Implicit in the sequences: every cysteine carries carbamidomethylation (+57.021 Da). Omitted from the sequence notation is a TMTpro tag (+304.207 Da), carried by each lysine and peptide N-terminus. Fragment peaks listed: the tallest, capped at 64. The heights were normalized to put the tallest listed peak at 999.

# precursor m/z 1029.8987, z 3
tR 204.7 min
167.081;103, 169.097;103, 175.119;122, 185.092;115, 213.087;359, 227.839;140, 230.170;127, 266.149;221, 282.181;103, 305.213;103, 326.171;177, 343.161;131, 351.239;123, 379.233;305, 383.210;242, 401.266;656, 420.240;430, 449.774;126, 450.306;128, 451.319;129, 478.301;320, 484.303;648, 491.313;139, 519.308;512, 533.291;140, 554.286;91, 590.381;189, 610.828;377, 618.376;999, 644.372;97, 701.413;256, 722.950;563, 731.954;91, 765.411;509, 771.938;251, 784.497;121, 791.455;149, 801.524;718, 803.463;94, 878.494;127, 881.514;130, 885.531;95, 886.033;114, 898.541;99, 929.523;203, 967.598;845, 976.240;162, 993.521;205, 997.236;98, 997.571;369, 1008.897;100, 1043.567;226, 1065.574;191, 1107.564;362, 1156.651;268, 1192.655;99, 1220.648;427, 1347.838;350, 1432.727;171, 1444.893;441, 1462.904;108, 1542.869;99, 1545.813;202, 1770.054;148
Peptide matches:
1. DVVM[Oxidation]LDNLPDLPPALVPS[Phospho]PPKR	almost certain, 99%
Modifications: oxidation on M4 and phosphorylation on S18
Calculated mass: 3086.6736 Da
Error: +0.2 ppm
Share of listed intensity explained: 81%
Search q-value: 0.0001
Protein match: RNA polymerase II-associated protein 1 (RPAP1, Q9BWH6)
Location: 55-76
Order not fixed by the main ion series: P9-D10, P12-V16, P17-S18, P19-K21
Matched peaks:
167.081;103 "unknown", 169.097;103 "int(PA)", 175.119;122 "y1+", 185.092;115 "int(PD-CO)", 213.087;359 "int(PD)", 227.839;140 "unknown", 230.170;127 "unknown", 266.149;221 "int(PPA)", 282.181;103 "int(PAL)", 305.213;103 "intact tag", 326.171;177 "int(LPD)", 343.161;131 "int(LDN)", 351.239;123 "unknown", 379.233;305 "int(LPPA)", 383.210;242 "unknown", 401.266;656 "y4++", 420.240;430 "b1+", 449.774;126 "unknown", 450.306;128 "unknown", 451.319;129 "unknown", 478.301;320 "int(PPALV)", 484.303;648 "y6-H3PO4++", 491.313;139 "a2+", 519.308;512 "b2+", 533.291;140 "y6++", 554.286;91 "unknown", 590.381;189 "a3+", 610.828;377 "unknown", 618.376;999 "b3+", 644.372;97 "unknown", 701.413;256 "b4-CH4SO+", 722.950;563 "y11-H3PO4++", 731.954;91 "unknown", 765.411;509 "b4+", 771.938;251 "y11++", 784.497;121 "y4-NH3+", 791.455;149 "unknown", 801.524;718 "y4+", 803.463;94 "unknown", 878.494;127 "b5+", 881.514;130 "unknown", 885.531;95 "y14-H3PO4++", 886.033;114 "y14-H3PO4++ M+1", 898.541;99 "unknown", 929.523;203 "b6-CH4SO+", 967.598;845 "y6-H3PO4+", 976.240;162 "unknown", 993.521;205 "b6+", 997.236;98 "p-H3PO4+++", 997.571;369 "unknown", 1008.897;100 "unknown", 1043.567;226 "b7-CH4SO+", 1065.574;191 "y6+", 1107.564;362 "b7+", 1156.651;268 "b8-CH4SO+", 1192.655;99 "a8+", 1220.648;427 "b8+", 1347.838;350 "y10-H3PO4+", 1432.727;171 "b10+", 1444.893;441 "y11-H3PO4+", 1462.904;108 "unknown", 1542.869;99 "y11+", 1545.813;202 "b11+", 1770.054;148 "y14-H3PO4+"

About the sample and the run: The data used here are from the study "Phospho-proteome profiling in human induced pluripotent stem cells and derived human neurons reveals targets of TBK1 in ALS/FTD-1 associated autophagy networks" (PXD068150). Species of origin: Homo sapiens. Sample details: method: TMTpro 18-plex, Orbitrap HCD MS2. Proteins were digested with trypsin. Fragmented using HCD.